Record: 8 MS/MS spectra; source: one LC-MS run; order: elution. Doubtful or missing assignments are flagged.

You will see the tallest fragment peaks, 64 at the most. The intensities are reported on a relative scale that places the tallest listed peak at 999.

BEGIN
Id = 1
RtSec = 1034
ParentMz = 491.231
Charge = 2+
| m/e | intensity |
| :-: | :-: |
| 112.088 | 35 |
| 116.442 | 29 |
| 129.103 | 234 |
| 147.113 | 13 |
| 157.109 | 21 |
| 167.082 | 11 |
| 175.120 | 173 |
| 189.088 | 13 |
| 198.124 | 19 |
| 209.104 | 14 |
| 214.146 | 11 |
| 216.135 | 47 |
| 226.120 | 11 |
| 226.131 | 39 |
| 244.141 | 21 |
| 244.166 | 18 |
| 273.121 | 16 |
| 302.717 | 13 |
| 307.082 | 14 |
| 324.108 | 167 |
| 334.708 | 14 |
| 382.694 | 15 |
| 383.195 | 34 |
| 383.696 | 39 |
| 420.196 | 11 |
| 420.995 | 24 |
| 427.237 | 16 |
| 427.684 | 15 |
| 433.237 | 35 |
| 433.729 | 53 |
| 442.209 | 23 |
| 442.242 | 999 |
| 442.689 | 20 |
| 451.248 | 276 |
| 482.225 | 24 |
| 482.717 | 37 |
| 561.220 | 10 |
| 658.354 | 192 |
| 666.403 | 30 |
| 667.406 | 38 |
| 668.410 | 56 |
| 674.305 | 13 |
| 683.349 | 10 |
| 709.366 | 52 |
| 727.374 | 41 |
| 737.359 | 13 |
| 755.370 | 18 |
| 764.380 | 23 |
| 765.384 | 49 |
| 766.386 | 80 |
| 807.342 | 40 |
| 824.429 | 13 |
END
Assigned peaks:
- 175.120: y_1
- 658.354: y_6
- 324.108: b_2
- 807.342: b_7
- 157.109: y_1-H2O
- 273.121: y_2-NH3
- 727.374: y_7-H3PO4
- 226.131: b_2-H3PO4
- 307.082: b_2-NH3
- 561.220: b_5-H2O
- 674.305: b_6-H2O
- 709.366: b_7-H3PO4
- 442.242: p-H3PO4++
- 482.225: p-H2O++
- 482.717: p-NH3++
- 112.088: imm R-NH3
Sequence: RS[Phospho]PASIDR (prob. 90%)
Calculated mass: 980.4441 Da
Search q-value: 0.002
Taxon: Homo sapiens

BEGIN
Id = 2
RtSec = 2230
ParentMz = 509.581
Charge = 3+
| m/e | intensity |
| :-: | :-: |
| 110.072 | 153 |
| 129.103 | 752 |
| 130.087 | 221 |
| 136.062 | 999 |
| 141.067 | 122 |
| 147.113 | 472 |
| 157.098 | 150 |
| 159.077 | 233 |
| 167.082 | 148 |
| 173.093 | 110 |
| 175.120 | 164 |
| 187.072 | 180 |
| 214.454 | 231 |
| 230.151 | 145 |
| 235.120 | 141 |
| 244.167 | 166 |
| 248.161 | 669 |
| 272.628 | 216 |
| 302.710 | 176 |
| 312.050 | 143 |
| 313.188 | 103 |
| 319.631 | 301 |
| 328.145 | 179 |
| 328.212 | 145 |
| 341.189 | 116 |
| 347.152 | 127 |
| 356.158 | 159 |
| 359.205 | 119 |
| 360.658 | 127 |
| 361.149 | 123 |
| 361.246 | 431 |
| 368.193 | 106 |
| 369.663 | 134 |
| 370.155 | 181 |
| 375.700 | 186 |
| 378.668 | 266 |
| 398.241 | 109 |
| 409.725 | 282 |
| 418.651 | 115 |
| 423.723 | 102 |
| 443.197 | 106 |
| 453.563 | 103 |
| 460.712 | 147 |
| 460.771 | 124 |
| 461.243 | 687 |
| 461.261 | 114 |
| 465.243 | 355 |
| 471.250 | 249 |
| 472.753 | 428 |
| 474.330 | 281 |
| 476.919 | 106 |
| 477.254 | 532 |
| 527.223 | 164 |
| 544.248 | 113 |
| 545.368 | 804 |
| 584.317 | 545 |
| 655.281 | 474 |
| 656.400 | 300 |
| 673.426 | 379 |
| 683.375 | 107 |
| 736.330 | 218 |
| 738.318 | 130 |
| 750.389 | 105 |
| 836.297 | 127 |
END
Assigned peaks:
- 147.113: y_1
- 248.161: y_2
- 361.246: y_3
- 474.330: y_4
- 545.368: y_5
- 673.426: y_6
- 187.072: b_2
- 129.103: y_1-H2O
- 130.087: y_1-NH3
- 230.151: y_2-H2O
- 656.400: y_6-NH3
- 328.212: y_6-H2O++
- 527.223: b_5-H3PO4
- 655.281: b_6-H3PO4
- 328.145: b_6-H3PO4++
- 836.297: b_7-H2O
- 378.668: b_7-H3PO4++
- 418.651: b_7-H2O++
- 159.077: a_2
- 476.919: p-H3PO4+++
- 313.188: internal QAI
Sequence: GERDS[Phospho]QTQAILTK (prob. 99%)
Calculated mass: 1525.7138 Da
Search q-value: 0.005
Taxon: Homo sapiens

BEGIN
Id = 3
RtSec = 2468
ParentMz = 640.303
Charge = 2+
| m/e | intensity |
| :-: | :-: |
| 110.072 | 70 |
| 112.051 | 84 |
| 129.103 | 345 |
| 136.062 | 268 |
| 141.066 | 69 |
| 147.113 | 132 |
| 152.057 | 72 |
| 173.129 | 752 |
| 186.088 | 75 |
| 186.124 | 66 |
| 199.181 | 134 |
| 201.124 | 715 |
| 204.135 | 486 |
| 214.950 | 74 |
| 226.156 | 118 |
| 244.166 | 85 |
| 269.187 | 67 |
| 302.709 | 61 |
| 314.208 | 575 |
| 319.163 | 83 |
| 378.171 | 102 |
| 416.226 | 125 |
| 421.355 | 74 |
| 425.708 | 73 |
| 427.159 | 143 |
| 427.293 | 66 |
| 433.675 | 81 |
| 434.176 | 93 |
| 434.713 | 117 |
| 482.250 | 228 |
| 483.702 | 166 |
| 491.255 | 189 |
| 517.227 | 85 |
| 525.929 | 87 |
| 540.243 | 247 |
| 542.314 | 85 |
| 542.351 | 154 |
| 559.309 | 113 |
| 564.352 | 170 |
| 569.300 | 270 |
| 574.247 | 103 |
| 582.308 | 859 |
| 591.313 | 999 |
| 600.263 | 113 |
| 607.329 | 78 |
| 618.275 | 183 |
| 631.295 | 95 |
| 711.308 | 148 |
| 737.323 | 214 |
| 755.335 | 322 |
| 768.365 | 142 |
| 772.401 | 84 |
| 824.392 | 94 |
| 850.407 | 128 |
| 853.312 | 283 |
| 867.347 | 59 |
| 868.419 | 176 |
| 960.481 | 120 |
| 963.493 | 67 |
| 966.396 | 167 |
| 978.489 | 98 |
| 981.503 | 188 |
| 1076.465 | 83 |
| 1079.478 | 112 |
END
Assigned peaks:
- 147.113: y_1
- 204.135: y_2
- 319.163: y_3
- 853.312: y_7
- 427.159: y_7++
- 966.396: y_8
- 483.702: y_8++
- 1079.478: y_9
- 540.243: y_9++
- 201.124: b_2
- 314.208: b_3
- 427.293: b_4
- 564.352: b_5
- 1076.465: b_9
- 129.103: y_1-H2O
- 186.124: y_2-H2O
- 517.227: y_5-H3PO4
- 618.275: y_6-H3PO4
- 755.335: y_7-H3PO4
- 378.171: y_7-H3PO4++
- 868.419: y_8-H3PO4
- 434.713: y_8-H3PO4++
- 981.503: y_9-H3PO4
- 491.255: y_9-H3PO4++
- 978.489: b_9-H3PO4
- 173.129: a_2
- 591.313: p-H3PO4++
- 631.295: p-H2O++
- 110.072: imm H
Sequence: SIIIHTS[Phospho]EDGK (prob. 90%) / SIIIHT[Phospho]SEDGK (prob. 10%)
Too few site-determining ions to place the modification firmly.
Calculated mass: 1278.5857 Da
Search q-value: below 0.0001
Taxon: Homo sapiens

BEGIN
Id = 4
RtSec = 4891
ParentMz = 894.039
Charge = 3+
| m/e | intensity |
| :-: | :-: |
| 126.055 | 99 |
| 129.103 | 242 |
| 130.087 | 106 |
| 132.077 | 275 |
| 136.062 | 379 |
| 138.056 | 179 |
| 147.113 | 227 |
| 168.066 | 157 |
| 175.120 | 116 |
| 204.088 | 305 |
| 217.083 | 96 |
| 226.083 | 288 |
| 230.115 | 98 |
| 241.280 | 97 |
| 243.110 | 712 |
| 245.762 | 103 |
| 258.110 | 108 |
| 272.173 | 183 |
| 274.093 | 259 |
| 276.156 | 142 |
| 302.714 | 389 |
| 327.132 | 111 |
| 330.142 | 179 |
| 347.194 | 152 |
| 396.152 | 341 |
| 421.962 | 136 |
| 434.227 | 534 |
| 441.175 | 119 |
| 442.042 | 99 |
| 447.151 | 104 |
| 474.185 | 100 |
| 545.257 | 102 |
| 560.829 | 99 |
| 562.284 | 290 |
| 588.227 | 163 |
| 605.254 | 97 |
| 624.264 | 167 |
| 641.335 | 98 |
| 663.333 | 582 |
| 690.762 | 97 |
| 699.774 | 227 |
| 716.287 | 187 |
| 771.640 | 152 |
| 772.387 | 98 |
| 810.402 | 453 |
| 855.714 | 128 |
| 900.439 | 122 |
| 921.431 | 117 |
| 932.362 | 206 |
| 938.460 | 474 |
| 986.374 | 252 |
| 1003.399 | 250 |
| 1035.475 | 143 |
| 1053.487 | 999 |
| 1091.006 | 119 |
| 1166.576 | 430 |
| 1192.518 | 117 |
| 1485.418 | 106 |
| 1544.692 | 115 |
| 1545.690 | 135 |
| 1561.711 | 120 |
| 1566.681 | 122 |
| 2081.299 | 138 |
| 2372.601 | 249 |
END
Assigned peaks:
- 147.113: y_1
- 276.156: y_2
- 347.194: y_3
- 434.227: y_4
- 562.284: y_5
- 663.333: y_6
- 810.402: y_7
- 938.460: y_8
- 1053.487: y_9
- 1166.576: y_10
- 243.110: b_2
- 330.142: b_3
- 588.227: b_5
- 716.287: b_6
- 932.362: b_8
- 1003.399: b_9
- 129.103: y_1-H2O
- 130.087: y_1-NH3
- 545.257: y_5-NH3
- 921.431: y_8-NH3
- 1035.475: y_9-H2O
- 226.083: b_2-NH3
- 441.175: b_4-H2O
- 986.374: b_9-NH3
- 217.083: internal SE
- 230.115: internal TQ
- 258.110: internal EQ
- 474.185: internal QSEE
Sequence: NQSEEQSEASS[Phospho]EQLDQFTQSAEK (prob. 65%) / NQSEEQSEAS[Phospho]SEQLDQFTQSAEK (prob. 35%)
Too few site-determining ions to place the modification firmly.
Taxon: Homo sapiens

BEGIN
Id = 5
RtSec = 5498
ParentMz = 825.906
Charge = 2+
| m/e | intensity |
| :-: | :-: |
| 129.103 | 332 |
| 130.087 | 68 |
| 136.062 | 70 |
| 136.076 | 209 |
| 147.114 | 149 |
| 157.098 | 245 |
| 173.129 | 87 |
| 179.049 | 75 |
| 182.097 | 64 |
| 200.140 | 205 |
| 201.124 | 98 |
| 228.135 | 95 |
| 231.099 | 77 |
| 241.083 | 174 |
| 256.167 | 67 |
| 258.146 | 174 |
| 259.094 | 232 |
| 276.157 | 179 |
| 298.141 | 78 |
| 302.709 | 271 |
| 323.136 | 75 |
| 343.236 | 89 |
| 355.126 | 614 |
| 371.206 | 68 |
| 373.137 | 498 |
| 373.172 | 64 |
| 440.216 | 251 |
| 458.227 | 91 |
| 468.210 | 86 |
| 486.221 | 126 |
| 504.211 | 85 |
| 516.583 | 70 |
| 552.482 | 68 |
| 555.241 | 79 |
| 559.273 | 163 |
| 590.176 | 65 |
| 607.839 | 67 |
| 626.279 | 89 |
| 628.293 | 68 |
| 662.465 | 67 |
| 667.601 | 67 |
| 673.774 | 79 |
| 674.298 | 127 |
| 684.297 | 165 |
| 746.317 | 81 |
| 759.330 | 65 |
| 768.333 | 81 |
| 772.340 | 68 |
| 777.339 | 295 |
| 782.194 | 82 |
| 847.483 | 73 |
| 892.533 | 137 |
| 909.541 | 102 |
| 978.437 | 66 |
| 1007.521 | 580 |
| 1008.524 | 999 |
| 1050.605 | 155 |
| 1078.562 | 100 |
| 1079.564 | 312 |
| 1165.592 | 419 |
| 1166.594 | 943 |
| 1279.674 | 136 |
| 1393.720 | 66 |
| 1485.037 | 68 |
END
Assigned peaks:
- 147.114: y_1
- 343.236: y_3
- 684.297: y_6
- 1007.521: y_9
- 1078.562: y_10
- 1165.592: y_11
- 259.094: b_2
- 373.137: b_3
- 486.221: b_4
- 129.103: y_1-H2O
- 130.087: y_1-NH3
- 909.541: y_9-H3PO4
- 241.083: b_2-H2O
- 355.126: b_3-H2O
- 468.210: b_4-H2O
- 555.241: b_5-H2O
- 626.279: b_6-H2O
- 231.099: a_2
- 458.227: a_4
Sequence: EENISAPLISSS[Phospho]PVK (prob. 55%) / EENISAPLIS[Phospho]SSPVK (prob. 25%) / EENISAPLISS[Phospho]SPVK (prob. 15%)
Too few site-determining ions to place the modification firmly.
Taxon: Homo sapiens

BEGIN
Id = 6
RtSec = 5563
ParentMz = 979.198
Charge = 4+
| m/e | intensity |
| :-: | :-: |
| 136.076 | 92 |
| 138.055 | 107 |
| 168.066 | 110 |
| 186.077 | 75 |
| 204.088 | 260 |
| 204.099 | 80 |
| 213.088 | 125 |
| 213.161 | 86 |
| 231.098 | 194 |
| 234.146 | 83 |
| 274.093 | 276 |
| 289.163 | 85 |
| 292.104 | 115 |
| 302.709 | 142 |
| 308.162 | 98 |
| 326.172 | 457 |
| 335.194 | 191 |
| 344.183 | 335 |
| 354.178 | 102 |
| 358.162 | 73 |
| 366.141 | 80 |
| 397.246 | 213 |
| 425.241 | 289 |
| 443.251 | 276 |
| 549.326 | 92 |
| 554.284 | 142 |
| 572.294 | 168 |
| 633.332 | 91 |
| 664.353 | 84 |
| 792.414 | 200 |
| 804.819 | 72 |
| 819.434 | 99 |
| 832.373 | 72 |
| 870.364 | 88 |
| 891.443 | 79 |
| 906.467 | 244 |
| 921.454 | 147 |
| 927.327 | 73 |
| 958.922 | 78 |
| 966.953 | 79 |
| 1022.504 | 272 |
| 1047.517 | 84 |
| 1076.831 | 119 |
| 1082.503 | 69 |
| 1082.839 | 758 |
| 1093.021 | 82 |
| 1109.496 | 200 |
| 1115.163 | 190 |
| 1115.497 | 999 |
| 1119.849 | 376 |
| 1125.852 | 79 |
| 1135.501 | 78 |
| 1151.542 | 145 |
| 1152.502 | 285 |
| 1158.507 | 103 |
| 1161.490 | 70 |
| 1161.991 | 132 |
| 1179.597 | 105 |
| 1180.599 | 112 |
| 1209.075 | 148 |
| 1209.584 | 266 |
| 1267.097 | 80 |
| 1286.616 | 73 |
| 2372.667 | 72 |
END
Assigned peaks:
- 234.146: y_2
- 335.194: y_3
- 549.326: y_5
- 664.353: y_6
- 792.414: y_7
- 921.454: y_8
- 1022.504: y_9
- 1151.542: y_10
- 1047.517: y_19++
- 1209.075: y_22++
- 231.098: b_2
- 344.183: b_3
- 443.251: b_4
- 572.294: b_5
- 213.088: b_2-H2O
- 326.172: b_3-H2O
- 425.241: b_4-H2O
- 554.284: b_5-H2O
- 136.076: imm Y
- 1209.584: y_22++ iso1
Sequence: ETLVEPGS[Phospho]FSQQNGEHPKPALDTGYETEQDTITSK (prob. 45%) / ETLVEPGSFS[Phospho]QQNGEHPKPALDTGYETEQDTITSK (prob. 45%)
Too few site-determining ions to place the modification firmly.
Taxon: Homo sapiens

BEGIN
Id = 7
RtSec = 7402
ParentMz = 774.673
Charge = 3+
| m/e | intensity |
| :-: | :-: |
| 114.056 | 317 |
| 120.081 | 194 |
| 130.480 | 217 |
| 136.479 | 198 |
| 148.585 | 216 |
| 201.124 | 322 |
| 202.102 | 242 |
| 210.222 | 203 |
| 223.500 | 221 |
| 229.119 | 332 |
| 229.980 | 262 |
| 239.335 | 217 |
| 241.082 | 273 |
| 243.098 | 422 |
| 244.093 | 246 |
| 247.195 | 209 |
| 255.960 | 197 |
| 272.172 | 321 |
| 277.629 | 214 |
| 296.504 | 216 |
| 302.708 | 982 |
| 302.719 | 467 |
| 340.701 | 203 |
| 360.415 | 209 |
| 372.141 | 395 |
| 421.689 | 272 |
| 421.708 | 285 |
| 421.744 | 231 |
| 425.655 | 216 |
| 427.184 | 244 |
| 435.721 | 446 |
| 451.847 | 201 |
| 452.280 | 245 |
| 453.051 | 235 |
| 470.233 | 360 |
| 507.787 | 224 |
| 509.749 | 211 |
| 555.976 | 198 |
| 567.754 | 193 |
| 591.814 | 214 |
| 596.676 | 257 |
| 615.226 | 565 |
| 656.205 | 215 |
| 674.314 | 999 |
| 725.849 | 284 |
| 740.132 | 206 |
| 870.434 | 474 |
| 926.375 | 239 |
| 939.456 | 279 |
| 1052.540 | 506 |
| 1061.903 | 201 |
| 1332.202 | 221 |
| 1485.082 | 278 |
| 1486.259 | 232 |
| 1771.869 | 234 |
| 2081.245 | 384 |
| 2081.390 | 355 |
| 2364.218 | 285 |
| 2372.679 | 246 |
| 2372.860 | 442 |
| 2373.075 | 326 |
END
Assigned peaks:
- 272.172: y_2
- 674.314: y_6
- 870.434: y_8
- 435.721: y_8++
- 114.056: b_1
- 243.098: b_2
- 372.141: b_3
- 615.226: b_5
- 939.456: y_9-H3PO4
- 470.233: y_9-H3PO4++
- 1052.540: y_10-H3PO4
- 926.375: b_8-H2O
Sequence: [Acetyl]-AEEQDLSEVELS[Phospho]PVGSEEPR (prob. 90%)
Calculated mass: 2320.9948 Da
Taxon: Homo sapiens

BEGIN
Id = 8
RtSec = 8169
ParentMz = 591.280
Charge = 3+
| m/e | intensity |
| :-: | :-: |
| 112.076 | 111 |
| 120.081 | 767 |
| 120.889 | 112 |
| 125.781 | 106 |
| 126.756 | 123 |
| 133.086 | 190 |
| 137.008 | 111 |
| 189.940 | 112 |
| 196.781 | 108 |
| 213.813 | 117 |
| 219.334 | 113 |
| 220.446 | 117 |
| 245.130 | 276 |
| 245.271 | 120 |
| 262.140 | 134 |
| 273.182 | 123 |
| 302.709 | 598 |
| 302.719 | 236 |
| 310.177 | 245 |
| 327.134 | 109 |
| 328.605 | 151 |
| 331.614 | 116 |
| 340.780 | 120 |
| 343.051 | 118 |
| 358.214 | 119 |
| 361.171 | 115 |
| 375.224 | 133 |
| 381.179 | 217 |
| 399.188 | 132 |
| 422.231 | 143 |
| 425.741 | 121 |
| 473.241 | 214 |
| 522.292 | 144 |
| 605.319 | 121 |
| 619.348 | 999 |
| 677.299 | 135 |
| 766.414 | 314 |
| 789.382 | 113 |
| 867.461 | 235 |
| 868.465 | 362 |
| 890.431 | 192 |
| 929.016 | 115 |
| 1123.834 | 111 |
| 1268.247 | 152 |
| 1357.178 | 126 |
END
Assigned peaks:
- 262.140: y_2
- 375.224: y_3
- 522.292: y_4
- 619.348: y_5
- 310.177: y_5++
- 766.414: y_6
- 867.461: y_7
- 358.214: internal PFL
- 399.188: internal PEAT
- 473.241: internal PFLD
- 120.081: imm F
Sequence: S[Phospho]PEPEATLTFPFLDK (prob. 80%) / SPEPEAT[Phospho]LTFPFLDK (prob. 10%)
Too few site-determining ions to place the modification firmly.
Taxon: Homo sapiens

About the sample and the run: The sample material stems from Homo sapiens. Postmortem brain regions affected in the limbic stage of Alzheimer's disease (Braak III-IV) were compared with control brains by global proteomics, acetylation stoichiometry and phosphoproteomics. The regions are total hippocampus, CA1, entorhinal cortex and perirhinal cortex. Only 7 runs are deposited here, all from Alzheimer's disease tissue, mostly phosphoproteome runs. Sample conditions: material: brain tissue, perirhinal cortex; clinical group: Alzheimer's disease (Braak stage III-IV); extract: Fe(III)-IMAC phosphopeptide enrichment. Protein cleavage by trypsin. Which instrument and fragmentation? Q Exactive HF and HCD.